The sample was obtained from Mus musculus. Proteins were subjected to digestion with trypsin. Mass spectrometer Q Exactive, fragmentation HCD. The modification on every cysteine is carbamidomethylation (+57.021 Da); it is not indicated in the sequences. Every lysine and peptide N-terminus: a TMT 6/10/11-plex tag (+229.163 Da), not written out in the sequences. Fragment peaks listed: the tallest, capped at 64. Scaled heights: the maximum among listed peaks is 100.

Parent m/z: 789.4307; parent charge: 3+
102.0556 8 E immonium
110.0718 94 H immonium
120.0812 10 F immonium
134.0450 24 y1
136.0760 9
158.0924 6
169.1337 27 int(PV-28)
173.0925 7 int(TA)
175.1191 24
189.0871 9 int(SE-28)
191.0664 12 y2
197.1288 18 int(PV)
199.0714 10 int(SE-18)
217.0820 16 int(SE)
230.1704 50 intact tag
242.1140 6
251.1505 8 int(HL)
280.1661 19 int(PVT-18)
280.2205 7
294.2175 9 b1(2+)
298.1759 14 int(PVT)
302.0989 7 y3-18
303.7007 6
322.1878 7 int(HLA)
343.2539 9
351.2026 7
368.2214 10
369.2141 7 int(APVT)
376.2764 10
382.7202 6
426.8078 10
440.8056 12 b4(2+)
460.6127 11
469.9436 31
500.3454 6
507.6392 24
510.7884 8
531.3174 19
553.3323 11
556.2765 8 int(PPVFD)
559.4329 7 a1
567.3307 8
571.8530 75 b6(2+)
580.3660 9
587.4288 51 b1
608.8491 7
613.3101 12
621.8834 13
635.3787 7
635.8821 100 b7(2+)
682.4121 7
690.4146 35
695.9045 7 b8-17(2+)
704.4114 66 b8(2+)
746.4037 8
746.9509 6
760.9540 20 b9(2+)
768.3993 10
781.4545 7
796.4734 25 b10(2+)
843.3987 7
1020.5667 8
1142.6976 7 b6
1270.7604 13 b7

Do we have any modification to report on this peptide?
No.

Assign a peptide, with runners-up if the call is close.
  KPPVFDQHLAPVTASEGD [0.99]

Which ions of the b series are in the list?
b1, b4, b6, b7, b8, b9 and b10.

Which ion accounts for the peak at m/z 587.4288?
The peak at m/z 587.4288 is assigned to b1, which represents the first residue (K), charge 1+.